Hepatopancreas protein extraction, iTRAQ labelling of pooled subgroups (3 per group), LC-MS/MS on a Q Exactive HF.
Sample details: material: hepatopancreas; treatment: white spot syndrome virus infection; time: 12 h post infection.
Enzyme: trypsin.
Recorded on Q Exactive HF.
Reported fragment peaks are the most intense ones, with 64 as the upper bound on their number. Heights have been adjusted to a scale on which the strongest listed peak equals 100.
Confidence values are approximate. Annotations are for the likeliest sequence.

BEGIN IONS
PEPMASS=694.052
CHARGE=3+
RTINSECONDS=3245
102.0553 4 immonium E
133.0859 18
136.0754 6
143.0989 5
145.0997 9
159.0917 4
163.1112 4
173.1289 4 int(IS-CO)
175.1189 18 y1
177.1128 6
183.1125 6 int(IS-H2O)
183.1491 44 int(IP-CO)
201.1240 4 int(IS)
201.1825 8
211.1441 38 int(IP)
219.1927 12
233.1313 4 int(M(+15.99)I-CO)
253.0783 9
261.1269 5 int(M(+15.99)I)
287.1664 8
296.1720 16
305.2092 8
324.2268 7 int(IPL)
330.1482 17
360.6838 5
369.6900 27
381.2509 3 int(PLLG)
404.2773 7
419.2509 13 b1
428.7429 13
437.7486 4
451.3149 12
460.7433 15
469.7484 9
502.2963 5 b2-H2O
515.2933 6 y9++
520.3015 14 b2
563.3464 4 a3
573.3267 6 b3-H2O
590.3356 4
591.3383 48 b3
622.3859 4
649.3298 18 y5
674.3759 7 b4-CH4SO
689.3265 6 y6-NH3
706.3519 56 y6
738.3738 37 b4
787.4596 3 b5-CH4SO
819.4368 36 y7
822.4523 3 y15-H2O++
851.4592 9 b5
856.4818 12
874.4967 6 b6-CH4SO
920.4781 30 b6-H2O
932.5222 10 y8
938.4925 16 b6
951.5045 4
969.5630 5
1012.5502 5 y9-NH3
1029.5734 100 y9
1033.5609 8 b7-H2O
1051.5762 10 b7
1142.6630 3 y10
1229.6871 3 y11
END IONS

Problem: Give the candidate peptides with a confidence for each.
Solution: (+304.21)-NTAM(+15.99)ISIPLLGPTFER 0.99